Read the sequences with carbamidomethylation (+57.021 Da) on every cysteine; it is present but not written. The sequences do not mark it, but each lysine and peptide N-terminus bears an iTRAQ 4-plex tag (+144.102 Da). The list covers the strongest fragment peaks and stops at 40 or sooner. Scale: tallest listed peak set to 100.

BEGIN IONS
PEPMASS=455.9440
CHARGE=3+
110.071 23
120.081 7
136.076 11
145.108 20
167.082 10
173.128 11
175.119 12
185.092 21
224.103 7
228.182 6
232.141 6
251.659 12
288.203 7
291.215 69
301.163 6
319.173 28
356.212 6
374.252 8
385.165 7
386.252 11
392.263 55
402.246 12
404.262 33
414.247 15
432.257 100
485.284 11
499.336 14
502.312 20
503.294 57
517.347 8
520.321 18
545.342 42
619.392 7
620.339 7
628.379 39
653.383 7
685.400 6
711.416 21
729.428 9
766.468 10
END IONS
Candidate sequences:
#1 SSILTTVQTK (confident)
Mods: only the fixed ones; Precursor error: -1.2 ppm; Intensity explained: 71%; Order taken from the database: none
Peak annotations:
145.108: tag ion
232.141: b1
251.659: y3-H2O 2+
291.215: y1
301.163: b2-H2O
319.173: b2
374.252: y2-H2O
392.263: y2
404.262: a3
414.247: b3-H2O
432.257: b3
502.312: y3-H2O
503.294: y3-NH3
517.347: a4
520.321: y3
545.342: b4
619.392: y4
628.379: b5-H2O
729.428: b6-H2O

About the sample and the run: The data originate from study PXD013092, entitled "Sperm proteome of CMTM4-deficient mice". Origin (species): Mus musculus. Recorded for this sample: material: sperm; itraq mix: Cmtm4 knockout and wild type. The peptides come from proteins digested with trypsin. Spectrometer: Q Exactive.